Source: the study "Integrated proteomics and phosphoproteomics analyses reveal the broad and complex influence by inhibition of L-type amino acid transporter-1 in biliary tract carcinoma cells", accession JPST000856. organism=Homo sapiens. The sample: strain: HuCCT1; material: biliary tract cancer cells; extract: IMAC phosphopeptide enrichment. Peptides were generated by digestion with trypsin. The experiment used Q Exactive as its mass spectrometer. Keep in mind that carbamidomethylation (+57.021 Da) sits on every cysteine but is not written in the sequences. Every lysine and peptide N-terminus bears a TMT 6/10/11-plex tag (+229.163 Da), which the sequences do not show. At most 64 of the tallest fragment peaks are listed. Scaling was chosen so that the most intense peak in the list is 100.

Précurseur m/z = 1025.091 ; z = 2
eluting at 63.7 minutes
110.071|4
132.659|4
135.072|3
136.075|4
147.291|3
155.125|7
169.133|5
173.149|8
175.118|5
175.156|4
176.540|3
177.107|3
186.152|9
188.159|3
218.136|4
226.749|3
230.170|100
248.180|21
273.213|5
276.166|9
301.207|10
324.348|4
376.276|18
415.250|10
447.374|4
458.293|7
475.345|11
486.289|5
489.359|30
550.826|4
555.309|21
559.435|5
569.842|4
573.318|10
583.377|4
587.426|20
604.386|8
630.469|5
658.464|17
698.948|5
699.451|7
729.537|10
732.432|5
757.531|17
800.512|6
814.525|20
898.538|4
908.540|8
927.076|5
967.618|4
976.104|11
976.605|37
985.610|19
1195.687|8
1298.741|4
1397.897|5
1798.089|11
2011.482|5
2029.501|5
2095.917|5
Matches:
1) ANAS[Phospho]PQKPLDLK (confidence 99%)
PTMs: phosphorylation on S4 | Formula: C80[13C]12H157N19[15N]3O27P | Intensity explained: 45% | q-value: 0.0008 | Observed mass: 2048.167 Da
Peak labels:
y1 +K: 376.276
y2 +L: 489.359
y3 +D: 604.386
y5 +PL: 814.525
y8 2+ +PQK: 698.948
b1 +A: 301.207
b2 +N: 415.250
b3 +A: 486.289
b4-H3PO4: 555.309
a1: 273.213
a3: 458.293
precursor-H3PO4 2+: 976.104
internal PQK: 583.377
internal PQKPLD: 908.540
cleaved tag: 230.170
y8 2+ M+1: 699.451